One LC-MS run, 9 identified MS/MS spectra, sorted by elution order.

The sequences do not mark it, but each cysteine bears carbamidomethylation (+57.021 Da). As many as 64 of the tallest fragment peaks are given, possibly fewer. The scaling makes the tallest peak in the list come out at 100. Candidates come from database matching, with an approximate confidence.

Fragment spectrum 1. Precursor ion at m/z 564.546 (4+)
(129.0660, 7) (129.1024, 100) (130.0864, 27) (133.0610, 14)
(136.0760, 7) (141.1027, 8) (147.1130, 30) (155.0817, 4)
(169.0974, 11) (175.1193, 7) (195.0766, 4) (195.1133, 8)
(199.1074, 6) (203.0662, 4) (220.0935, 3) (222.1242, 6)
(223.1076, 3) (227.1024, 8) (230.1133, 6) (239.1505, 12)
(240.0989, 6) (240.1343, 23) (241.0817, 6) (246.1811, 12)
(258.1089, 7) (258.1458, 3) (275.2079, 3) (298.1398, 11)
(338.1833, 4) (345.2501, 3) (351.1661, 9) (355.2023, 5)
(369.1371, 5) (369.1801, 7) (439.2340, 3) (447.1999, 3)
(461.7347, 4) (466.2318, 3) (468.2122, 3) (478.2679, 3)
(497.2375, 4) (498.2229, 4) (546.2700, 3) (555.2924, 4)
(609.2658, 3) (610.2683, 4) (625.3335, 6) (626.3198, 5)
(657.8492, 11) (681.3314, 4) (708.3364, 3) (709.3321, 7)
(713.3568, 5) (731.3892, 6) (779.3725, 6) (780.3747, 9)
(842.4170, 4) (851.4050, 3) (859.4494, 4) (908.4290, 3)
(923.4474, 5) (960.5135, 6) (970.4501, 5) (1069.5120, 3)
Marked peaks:
* 147.11 = y(1)
* 246.18 = y(2)
* 345.25 = y(3)
* 731.39 = y(6)
* 859.45 = y(7)
* 657.85 = y(11) 2+
* 129.10 = y(1)-H2O
* 130.09 = y(1)-NH3
* 239.15 = b(2)-H2O
* 240.13 = b(2)-NH3
* 369.18 = b(3)-NH3
* 497.24 = b(4)-H2O
* 498.22 = b(4)-NH3
* 625.33 = b(5)-H2O
* 626.32 = b(5)-NH3
* 923.45 = b(8)-NH3
* 461.73 = b(8)-H2O 2+
* 298.14 = internal PAE
Peptide: QKEEKPAEPEKTQEQEVVK with an M+1 precursor (confidence 90%)
Monoisotopic mass: 2253.1489 Da; Matched intensity: 53%; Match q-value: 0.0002; From protein: OmpA family protein (TDE_1663, Q73M47); Order not shown by the fragments: Q1-E8, P9-T12, E14-E16

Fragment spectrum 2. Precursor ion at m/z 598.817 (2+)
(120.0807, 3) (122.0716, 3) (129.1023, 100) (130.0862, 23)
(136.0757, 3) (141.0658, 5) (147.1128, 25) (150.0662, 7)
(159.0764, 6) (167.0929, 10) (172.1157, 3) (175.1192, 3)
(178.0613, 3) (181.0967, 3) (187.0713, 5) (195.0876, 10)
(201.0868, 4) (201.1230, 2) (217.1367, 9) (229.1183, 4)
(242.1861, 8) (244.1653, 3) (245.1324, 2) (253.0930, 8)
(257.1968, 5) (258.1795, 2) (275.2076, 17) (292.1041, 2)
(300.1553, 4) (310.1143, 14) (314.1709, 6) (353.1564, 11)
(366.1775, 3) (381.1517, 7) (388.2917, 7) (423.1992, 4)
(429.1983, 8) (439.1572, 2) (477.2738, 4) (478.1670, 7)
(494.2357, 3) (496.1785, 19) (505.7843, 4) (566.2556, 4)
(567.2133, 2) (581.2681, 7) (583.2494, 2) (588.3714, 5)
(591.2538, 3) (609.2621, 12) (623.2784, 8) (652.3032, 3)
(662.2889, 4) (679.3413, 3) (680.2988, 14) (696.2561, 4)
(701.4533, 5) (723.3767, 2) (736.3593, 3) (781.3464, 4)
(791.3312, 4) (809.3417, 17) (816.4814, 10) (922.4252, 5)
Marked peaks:
* 147.11 = y(1)
* 275.21 = y(2)
* 388.29 = y(3)
* 588.37 = y(5)
* 701.45 = y(6)
* 816.48 = y(7)
* 477.27 = y(8) 2+
* 505.78 = y(9) 2+
* 187.07 = b(2)
* 381.15 = b(4)
* 496.18 = b(5)
* 609.26 = b(6)
* 680.30 = b(7)
* 809.34 = b(8)
* 922.43 = b(9)
* 129.10 = y(1)-H2O
* 130.09 = y(1)-NH3
* 257.20 = y(2)-H2O
* 258.18 = y(2)-NH3
* 478.17 = b(5)-H2O
* 591.25 = b(6)-H2O
* 662.29 = b(7)-H2O
* 791.33 = b(8)-H2O
* 159.08 = a(2)
* 353.16 = a(4)
* 581.27 = a(6)
* 652.30 = a(7)
* 781.35 = a(8)
* 167.09 = internal GH-CO
* 195.09 = internal GH
* 201.09 = internal AE
* 201.12 = internal DI-CO
* 229.12 = internal DI
* 242.19 = internal IK
* 253.09 = internal HD
* 300.16 = internal DIA
* 310.11 = internal GHD
* 314.17 = internal IAE
* 366.18 = internal HDI
* 423.20 = internal GHDI
* 429.20 = internal DIAE
* 439.16 = internal EGHD
Peptide: GEGHDIAEIKK (confidence 99%)
Monoisotopic mass: 1195.6197 Da; Matched intensity: 84%; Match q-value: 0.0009; From protein: Glycine reductase complex protein GrdC (grdC, Q73R51); Peptide ends: one end was not made by the enzyme; Order not shown by the fragments: G1-E2

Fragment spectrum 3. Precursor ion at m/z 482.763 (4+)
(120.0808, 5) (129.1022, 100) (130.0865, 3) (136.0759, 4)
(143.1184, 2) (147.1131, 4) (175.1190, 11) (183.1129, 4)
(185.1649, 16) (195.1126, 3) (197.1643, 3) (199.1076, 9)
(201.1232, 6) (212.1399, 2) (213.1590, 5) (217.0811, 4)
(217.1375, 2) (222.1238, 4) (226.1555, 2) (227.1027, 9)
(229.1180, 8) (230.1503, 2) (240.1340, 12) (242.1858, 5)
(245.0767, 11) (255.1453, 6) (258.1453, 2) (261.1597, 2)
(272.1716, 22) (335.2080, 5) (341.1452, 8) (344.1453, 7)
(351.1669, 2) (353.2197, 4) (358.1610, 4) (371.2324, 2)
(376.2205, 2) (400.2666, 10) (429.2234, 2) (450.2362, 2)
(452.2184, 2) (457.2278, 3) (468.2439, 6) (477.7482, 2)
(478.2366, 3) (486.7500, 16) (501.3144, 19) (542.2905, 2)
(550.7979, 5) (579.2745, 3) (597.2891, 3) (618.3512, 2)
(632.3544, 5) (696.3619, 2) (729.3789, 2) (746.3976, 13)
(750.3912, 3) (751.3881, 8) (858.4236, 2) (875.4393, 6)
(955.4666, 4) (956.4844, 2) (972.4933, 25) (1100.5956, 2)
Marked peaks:
* 175.12 = y(1)
* 272.17 = y(2)
* 400.27 = y(3)
* 501.31 = y(4)
* 632.35 = y(5)
* 746.40 = y(6)
* 875.44 = y(7)
* 972.49 = y(8)
* 486.75 = y(8) 2+
* 1100.60 = y(9)
* 550.80 = y(9) 2+
* 258.15 = b(2)
* 371.23 = b(3)
* 255.15 = y(2)-NH3
* 429.22 = y(7)-H2O 2+
* 955.47 = y(8)-NH3
* 477.75 = y(8)-H2O 2+
* 478.24 = y(8)-NH3 2+
* 240.13 = b(2)-H2O
* 353.22 = b(3)-H2O
* 468.24 = b(4)-H2O
* 597.29 = b(5)-H2O
* 696.36 = b(6)-H2O
* 230.15 = a(2)
* 185.16 = internal VL-CO
* 199.11 = internal PE-CO
* 201.12 = internal LD-CO
* 213.16 = internal VL
* 217.08 = internal DE-CO
* 226.16 = internal KP
* 227.10 = internal PE
* 229.12 = internal LD
* 242.19 = internal KL
* 245.08 = internal DE
* 341.15 = internal PEN
* 344.15 = internal DEV
* 358.16 = internal LDE
* 457.23 = internal LDEV
Peptide: EKLDEVLKPENMTKPR with an M+1 precursor (confidence 99%)
Monoisotopic mass: 1926.0244 Da; Matched intensity: 62%; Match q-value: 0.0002; From protein: Aspartate ammonia-lyase, putative (TDE_1993, Q73L72); Order not shown by the fragments: E1-K2, D4-L7

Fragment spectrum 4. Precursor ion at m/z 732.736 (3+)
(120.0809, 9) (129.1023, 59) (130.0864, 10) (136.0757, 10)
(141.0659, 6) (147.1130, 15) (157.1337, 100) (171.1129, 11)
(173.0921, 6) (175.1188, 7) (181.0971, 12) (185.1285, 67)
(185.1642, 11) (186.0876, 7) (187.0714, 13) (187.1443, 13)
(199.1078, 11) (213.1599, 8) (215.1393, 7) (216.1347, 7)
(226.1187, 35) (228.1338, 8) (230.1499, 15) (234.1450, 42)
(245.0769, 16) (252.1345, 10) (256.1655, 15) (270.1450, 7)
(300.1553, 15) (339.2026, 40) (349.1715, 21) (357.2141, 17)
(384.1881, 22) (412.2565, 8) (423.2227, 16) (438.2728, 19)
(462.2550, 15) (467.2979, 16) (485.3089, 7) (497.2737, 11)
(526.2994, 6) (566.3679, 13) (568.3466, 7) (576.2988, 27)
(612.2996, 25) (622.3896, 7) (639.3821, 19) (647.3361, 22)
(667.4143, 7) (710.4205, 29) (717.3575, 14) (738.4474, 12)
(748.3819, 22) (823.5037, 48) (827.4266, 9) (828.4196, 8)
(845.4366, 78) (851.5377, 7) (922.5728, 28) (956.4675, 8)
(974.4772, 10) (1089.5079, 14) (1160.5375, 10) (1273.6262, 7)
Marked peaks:
* 147.11 = y(1)
* 234.15 = y(2)
* 349.17 = y(3)
* 462.26 = y(4)
* 576.30 = y(5)
* 647.34 = y(6)
* 748.38 = y(7)
* 845.44 = y(8)
* 423.22 = y(8) 2+
* 974.48 = y(9)
* 1089.51 = y(10)
* 1160.54 = y(11)
* 1273.63 = y(12)
* 185.13 = b(2)
* 256.17 = b(3)
* 357.21 = b(4)
* 485.31 = b(5)
* 710.42 = b(7)
* 823.50 = b(8)
* 412.26 = b(8) 2+
* 922.57 = b(9)
* 129.10 = y(1)-H2O
* 130.09 = y(1)-NH3
* 216.13 = y(2)-H2O
* 827.43 = y(8)-H2O
* 956.47 = y(9)-H2O
* 339.20 = b(4)-H2O
* 467.30 = b(5)-H2O
* 157.13 = a(2)
* 171.11 = internal PT-CO
* 173.09 = internal AT
* 181.10 = internal PT-H2O
* 185.16 = internal IV-CO
* 186.09 = internal AN
* 187.07 = internal AD
* 199.11 = internal PT
* 213.16 = internal IV
* 226.12 = internal PQ
* 228.13 = internal NL
* 230.15 = internal TK
* 245.08 = internal DE
* 252.13 = internal PTA-H2O
* 270.15 = internal PTA
* 300.16 = internal LAD
* 384.19 = internal PTAN
* 438.27 = internal PQIV
* 497.27 = internal PTANL
* 612.30 = internal PTANLD
* 622.39 = internal PQIVLA
Peptide: ALATKPQIVLADEPTANLDSK with an M+1 precursor (confidence 99%)
Monoisotopic mass: 2194.1845 Da; Matched intensity: 88%; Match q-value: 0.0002; From protein: ABC transporter, ATP-binding protein (TDE_1852, Q73LL0); Order not shown by the fragments: A1-L2, P6-Q7

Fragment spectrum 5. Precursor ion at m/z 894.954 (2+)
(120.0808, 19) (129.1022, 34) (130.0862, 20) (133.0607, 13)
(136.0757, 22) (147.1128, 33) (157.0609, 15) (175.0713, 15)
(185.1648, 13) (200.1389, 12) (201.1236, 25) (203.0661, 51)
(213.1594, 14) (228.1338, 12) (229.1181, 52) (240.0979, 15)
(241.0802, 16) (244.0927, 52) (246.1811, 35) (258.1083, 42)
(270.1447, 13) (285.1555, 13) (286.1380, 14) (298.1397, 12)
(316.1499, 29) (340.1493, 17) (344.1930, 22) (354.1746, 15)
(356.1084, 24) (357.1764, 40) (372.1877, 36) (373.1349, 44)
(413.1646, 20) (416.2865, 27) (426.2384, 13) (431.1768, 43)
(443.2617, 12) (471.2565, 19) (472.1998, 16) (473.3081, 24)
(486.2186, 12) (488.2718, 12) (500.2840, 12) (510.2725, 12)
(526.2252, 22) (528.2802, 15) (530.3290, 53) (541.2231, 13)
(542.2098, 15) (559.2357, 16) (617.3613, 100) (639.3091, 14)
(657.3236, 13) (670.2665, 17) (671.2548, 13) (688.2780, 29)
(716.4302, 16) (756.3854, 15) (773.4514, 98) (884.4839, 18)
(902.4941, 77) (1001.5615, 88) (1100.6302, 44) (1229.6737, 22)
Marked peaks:
* 147.11 = y(1)
* 246.18 = y(2)
* 416.29 = y(4)
* 473.31 = y(5)
* 530.33 = y(6)
* 617.36 = y(7)
* 716.43 = y(8)
* 773.45 = y(9)
* 902.49 = y(10)
* 1001.56 = y(11)
* 1100.63 = y(12)
* 1229.67 = y(13)
* 203.07 = b(2)
* 316.15 = b(3)
* 431.18 = b(4)
* 559.24 = b(5)
* 688.28 = b(6)
* 129.10 = y(1)-H2O
* 130.09 = y(1)-NH3
* 884.48 = y(10)-H2O
* 298.14 = b(3)-H2O
* 413.16 = b(4)-H2O
* 541.22 = b(5)-H2O
* 542.21 = b(5)-NH3
* 670.27 = b(6)-H2O
* 671.25 = b(6)-NH3
* 175.07 = a(2)
* 185.16 = internal LV-CO
* 201.12 = internal DL-CO
* 213.16 = internal LV
* 228.13 = internal GGL
* 229.12 = internal DL
* 240.10 = internal QE-H2O
* 244.09 = internal DQ
* 258.11 = internal QE
* 285.16 = internal GGGL
* 286.14 = internal VEG
* 357.18 = internal LDQ
* 373.13 = internal DQE
* 472.20 = internal DLDQ
* 486.22 = internal LDQE
Peptide: SDLDQEVVEGVSGGGLVK with an M+1 precursor (confidence 99%)
Monoisotopic mass: 1786.8949 Da; Matched intensity: 78%; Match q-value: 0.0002; From protein: Nucleoid-associated protein TDE_1548 (TDE_1548, Q73MG0); Order not shown by the fragments: S1-D2, G15-L16

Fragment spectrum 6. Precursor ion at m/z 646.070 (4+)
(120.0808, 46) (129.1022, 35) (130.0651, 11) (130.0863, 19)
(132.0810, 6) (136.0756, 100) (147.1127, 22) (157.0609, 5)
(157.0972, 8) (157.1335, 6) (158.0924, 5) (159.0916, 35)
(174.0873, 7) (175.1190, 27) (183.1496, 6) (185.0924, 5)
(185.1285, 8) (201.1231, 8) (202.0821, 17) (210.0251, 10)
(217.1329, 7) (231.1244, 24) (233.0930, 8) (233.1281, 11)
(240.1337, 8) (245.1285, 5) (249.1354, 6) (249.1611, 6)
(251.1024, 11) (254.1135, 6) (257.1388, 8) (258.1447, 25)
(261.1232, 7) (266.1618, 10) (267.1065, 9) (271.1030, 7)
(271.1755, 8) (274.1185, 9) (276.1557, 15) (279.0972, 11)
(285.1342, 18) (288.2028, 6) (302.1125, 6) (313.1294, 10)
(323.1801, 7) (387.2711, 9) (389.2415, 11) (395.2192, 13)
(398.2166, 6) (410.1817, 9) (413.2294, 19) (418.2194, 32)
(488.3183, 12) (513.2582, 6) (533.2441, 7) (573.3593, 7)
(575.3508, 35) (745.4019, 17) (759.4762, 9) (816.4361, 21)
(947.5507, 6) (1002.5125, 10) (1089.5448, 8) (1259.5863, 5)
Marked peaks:
* 147.11 = y(1)
* 276.16 = y(2)
* 389.24 = y(3)
* 573.36 = y(5)
* 266.16 = b(2)
* 413.23 = b(3)
* 129.10 = y(1)-H2O
* 130.09 = y(1)-NH3
* 258.14 = y(2)-H2O
* 249.14 = b(2)-NH3
* 395.22 = b(3)-H2O
* 120.08 = imm F
* 136.08 = imm Y
* 159.09 = imm W
Peptide: KHFPYSQDWYEHEFIALIEK with an M+1 precursor (confidence 90%)
Monoisotopic mass: 2579.2485 Da; Matched intensity: 42%; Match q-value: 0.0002; From protein: Uncharacterized protein (TDE_1483, Q73MM5); Order not shown by the fragments: K1-H2, P4-I15, A16-L17

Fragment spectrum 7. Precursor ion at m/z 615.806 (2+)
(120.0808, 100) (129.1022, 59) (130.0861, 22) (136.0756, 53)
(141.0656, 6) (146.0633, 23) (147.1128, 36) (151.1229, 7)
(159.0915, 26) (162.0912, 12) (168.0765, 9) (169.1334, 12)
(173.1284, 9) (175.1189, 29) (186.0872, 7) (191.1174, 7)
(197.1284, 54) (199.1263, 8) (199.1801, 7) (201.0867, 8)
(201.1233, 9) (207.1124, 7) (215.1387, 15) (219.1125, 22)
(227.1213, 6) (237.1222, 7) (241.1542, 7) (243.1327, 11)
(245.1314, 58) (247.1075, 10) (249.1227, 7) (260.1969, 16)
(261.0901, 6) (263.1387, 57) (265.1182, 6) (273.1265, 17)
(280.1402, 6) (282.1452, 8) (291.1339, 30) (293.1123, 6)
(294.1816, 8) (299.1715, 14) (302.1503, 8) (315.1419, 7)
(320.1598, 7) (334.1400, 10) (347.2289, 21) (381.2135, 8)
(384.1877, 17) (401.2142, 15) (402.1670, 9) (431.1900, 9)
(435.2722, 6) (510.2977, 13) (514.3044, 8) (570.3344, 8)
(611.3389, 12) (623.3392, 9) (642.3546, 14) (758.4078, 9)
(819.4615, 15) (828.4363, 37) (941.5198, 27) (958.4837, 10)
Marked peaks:
* 147.11 = y(1)
* 260.20 = y(2)
* 347.23 = y(3)
* 611.34 = y(5)
* 758.41 = y(6)
* 958.48 = y(8)
* 273.13 = b(2)
* 402.17 = b(3)
* 129.10 = y(1)-H2O
* 130.09 = y(1)-NH3
* 245.13 = a(2)
* 302.15 = internal AFT-H2O
* 320.16 = internal AFT
* 120.08 = imm F
* 136.08 = imm Y
Peptide: (ac)-VMEAFTYSLK (confidence 90%)
Monoisotopic mass: 1229.6002 Da; Matched intensity: 40%; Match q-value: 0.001; From protein: Protease complex-associated polypeptide (prcA, F7ITJ4); Order not shown by the fragments: V1-M2, T6-Y7

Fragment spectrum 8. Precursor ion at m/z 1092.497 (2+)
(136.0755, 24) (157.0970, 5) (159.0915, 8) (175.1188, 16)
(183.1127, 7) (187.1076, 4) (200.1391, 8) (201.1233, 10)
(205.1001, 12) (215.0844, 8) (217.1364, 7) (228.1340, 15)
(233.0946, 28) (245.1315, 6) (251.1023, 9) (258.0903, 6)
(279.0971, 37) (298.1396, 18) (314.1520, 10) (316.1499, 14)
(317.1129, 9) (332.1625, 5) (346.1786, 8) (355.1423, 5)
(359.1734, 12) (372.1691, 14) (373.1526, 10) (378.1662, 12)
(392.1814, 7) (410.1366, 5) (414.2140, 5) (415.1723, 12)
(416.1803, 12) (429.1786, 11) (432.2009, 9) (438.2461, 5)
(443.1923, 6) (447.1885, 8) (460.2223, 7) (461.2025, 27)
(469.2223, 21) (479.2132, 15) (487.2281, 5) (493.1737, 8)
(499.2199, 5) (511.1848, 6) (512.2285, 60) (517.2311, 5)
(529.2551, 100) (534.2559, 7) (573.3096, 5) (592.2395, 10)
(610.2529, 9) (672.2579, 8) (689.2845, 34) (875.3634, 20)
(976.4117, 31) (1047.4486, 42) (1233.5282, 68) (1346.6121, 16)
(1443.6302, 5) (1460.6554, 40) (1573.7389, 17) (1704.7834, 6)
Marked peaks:
* 175.12 = y(1)
* 432.20 = y(3)
* 529.26 = y(4)
* 689.28 = y(5)
* 875.36 = y(6)
* 976.41 = y(7)
* 1047.45 = y(8)
* 1233.53 = y(9)
* 1346.61 = y(10)
* 1460.66 = y(11)
* 1573.74 = y(12)
* 1704.78 = y(13)
* 279.10 = b(2)
* 378.17 = b(3)
* 479.21 = b(4)
* 610.25 = b(5)
* 415.17 = y(3)-NH3
* 512.23 = y(4)-NH3
* 672.26 = y(5)-NH3
* 1443.63 = y(11)-NH3
* 461.20 = b(4)-H2O
* 592.24 = b(5)-H2O
* 251.10 = a(2)
* 183.11 = internal VT-H2O
* 200.14 = internal IN-CO
* 201.12 = internal VT
* 205.10 = internal TM-CO
* 215.08 = internal TM-H2O
* 217.14 = internal MI-CO
* 228.13 = internal IN
* 233.09 = internal TM
* 245.13 = internal MI
* 258.09 = internal CP
* 298.14 = internal DVT-H2O
* 314.15 = internal VTM-H2O
* 316.15 = internal DVT
* 332.16 = internal VTM
* 346.18 = internal TMI
* 355.14 = internal CPP
* 359.17 = internal MIN
* 414.21 = internal NIW
* 447.19 = internal DVTM
* 460.22 = internal TMIN
* 136.08 = imm Y
* 159.09 = imm W
Peptide: YDVTMINIWATWCPPCR with an M+1 precursor (confidence 99%)
Monoisotopic mass: 2181.9798 Da; Matched intensity: 85%; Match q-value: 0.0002; From protein: Conserved domain protein (TDE_2369, Q73K53); Order not shown by the fragments: Y1-D2, P15-C16

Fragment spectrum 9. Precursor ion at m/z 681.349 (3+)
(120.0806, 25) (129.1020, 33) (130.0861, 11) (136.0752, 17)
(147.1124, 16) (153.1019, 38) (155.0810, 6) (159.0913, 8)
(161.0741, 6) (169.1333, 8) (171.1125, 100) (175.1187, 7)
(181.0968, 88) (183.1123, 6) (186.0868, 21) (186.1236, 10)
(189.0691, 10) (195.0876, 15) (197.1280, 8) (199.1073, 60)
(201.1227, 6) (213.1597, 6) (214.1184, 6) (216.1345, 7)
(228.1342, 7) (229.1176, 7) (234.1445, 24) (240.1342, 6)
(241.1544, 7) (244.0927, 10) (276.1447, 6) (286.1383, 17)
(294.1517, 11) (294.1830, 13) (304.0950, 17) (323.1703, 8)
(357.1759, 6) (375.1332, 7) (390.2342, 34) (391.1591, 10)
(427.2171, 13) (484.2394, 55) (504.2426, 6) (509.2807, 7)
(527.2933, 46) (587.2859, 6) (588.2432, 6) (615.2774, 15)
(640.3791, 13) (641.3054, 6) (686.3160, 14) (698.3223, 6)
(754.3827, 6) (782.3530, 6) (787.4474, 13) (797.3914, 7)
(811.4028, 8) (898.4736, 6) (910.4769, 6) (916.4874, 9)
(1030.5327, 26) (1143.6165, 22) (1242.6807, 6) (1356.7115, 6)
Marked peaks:
* 147.11 = y(1)
* 234.14 = y(2)
* 390.23 = y(4)
* 527.29 = y(5)
* 640.38 = y(6)
* 787.45 = y(7)
* 916.49 = y(8)
* 1030.53 = y(9)
* 1143.62 = y(10)
* 1242.68 = y(11)
* 199.11 = b(2)
* 427.22 = b(4)
* 484.24 = b(5)
* 615.28 = b(6)
* 686.32 = b(7)
* 129.10 = y(1)-H2O
* 130.09 = y(1)-NH3
* 216.13 = y(2)-H2O
* 509.28 = y(5)-H2O
* 898.47 = y(8)-H2O
* 181.10 = b(2)-H2O
* 294.18 = b(3)-H2O
* 782.35 = b(8)-H2O
* 171.11 = a(2)
* 587.29 = a(6)
* 161.07 = internal GM-CO
* 186.09 = internal AN
* 186.12 = internal NV-CO
* 189.07 = internal GM
* 195.09 = internal HG
* 201.12 = internal LD-CO
* 213.16 = internal VL
* 214.12 = internal NV
* 228.13 = internal LN
* 229.12 = internal LD
* 244.09 = internal NE
* 286.14 = internal LDG
* 304.10 = internal DGM
* 357.18 = internal LNE
* 375.13 = internal DGMA
* 391.16 = internal NEF
* 504.24 = internal LNEF
* 120.08 = imm F
Peptide: (+26)-ATLDGMANVLNEFLHGVSK (confidence 90%)
Monoisotopic mass: 2041.0303 Da; Matched intensity: 82%; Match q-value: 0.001; From protein: Cytoplasmic filament protein A (cfpA, Q73PF7); Order not shown by the fragments: A1-T2, L3-D4, G16-V17

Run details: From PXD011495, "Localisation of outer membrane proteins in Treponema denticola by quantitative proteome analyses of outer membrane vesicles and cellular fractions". Sample origin: Treponema denticola ATCC 35405. Label-free proteomics of Treponema denticola outer membrane vesicles and cellular fractions to localise outer membrane proteins and lipoproteins. Whole cell samples are compared with other fractions across replicates. Conditions of this sample: strain: ATCC 35405. Peptides were generated by digestion with trypsin. MS used: Q Exactive.